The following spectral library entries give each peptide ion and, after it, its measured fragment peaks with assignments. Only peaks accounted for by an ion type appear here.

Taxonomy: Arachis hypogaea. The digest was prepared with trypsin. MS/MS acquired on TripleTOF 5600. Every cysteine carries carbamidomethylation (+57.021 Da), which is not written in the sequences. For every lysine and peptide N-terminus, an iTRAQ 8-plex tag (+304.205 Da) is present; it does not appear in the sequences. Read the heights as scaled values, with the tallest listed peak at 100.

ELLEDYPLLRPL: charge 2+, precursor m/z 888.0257
{547.348, 48} "b(2)+", {660.426, 42} "b(3)+",
{708.485, 67} "y(6)+", {871.555, 79} "y(7)+",
{904.507, 57} "b(5)+", {986.578, 65} "y(8)+",
{1067.573, 35} "b(6)+", {1228.715, 80} "y(10)+",
{1341.813, 100} "y(11)+"
Reliability: 0.99